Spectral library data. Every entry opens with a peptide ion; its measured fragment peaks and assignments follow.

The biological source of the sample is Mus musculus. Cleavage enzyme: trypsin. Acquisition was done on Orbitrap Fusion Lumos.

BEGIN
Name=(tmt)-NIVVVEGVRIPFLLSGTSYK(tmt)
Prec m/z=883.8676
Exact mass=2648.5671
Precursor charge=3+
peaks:
- mass_to_charge:120.081 | abundance:15 | assignment:immonium F
- mass_to_charge:136.076 | abundance:9 | assignment:immonium Y
- mass_to_charge:157.097 | abundance:5 | assignment:int. GV
- mass_to_charge:173.150 | abundance:8
- mass_to_charge:176.160 | abundance:6
- mass_to_charge:186.153 | abundance:6
- mass_to_charge:188.160 | abundance:8
- mass_to_charge:217.134 | abundance:12 | assignment:int. PF-CO
- mass_to_charge:230.171 | abundance:100 | assignment:whole tag
- mass_to_charge:239.151 | abundance:5
- mass_to_charge:245.129 | abundance:12 | assignment:int. PF
- mass_to_charge:248.181 | abundance:13
- mass_to_charge:256.145 | abundance:8
- mass_to_charge:273.213 | abundance:6
- mass_to_charge:284.140 | abundance:8
- mass_to_charge:293.133 | abundance:10
- mass_to_charge:296.173 | abundance:5
- mass_to_charge:309.128 | abundance:8
- mass_to_charge:316.219 | abundance:12 | assignment:a1
- mass_to_charge:321.128 | abundance:7
- mass_to_charge:337.122 | abundance:9
- mass_to_charge:344.214 | abundance:60 | assignment:b1
- mass_to_charge:353.118 | abundance:8
- mass_to_charge:358.213 | abundance:13 | assignment:int. IPF
- mass_to_charge:376.277 | abundance:43 | assignment:y1
- mass_to_charge:378.149 | abundance:26
- mass_to_charge:394.144 | abundance:17
- mass_to_charge:398.183 | abundance:10
- mass_to_charge:407.204 | abundance:5
- mass_to_charge:408.123 | abundance:7
- mass_to_charge:410.139 | abundance:13
- mass_to_charge:429.303 | abundance:30 | assignment:a2
- mass_to_charge:433.298 | abundance:6
- mass_to_charge:449.223 | abundance:7
- mass_to_charge:457.298 | abundance:48 | assignment:b2
- mass_to_charge:465.217 | abundance:8
- mass_to_charge:469.220 | abundance:6
- mass_to_charge:528.372 | abundance:7 | assignment:a3
- mass_to_charge:530.351 | abundance:89
- mass_to_charge:539.340 | abundance:15 | assignment:y2
- mass_to_charge:556.367 | abundance:44 | assignment:b3
- mass_to_charge:584.377 | abundance:4
- mass_to_charge:598.373 | abundance:16 | assignment:b9^2
- mass_to_charge:626.372 | abundance:12 | assignment:y3
- mass_to_charge:655.435 | abundance:37 | assignment:b4
- mass_to_charge:677.420 | abundance:17
- mass_to_charge:686.413 | abundance:5
- mass_to_charge:727.418 | abundance:4 | assignment:y4
- mass_to_charge:748.456 | abundance:7
- mass_to_charge:754.504 | abundance:18 | assignment:b5
- mass_to_charge:777.478 | abundance:6
- mass_to_charge:784.442 | abundance:12 | assignment:y5
- mass_to_charge:799.496 | abundance:5
- mass_to_charge:862.503 | abundance:7
- mass_to_charge:871.474 | abundance:19 | assignment:y6
- mass_to_charge:940.567 | abundance:14 | assignment:b7
- mass_to_charge:984.556 | abundance:9 | assignment:y7
- mass_to_charge:1039.631 | abundance:6 | assignment:b8
- mass_to_charge:1048.114 | abundance:9
- mass_to_charge:1097.646 | abundance:17 | assignment:y8
- mass_to_charge:1178.710 | abundance:8 | assignment:b9-NH3
- mass_to_charge:1211.212 | abundance:6
- mass_to_charge:1246.730 | abundance:13
- mass_to_charge:1341.762 | abundance:13 | assignment:y10
END
Confidence in the match: 99%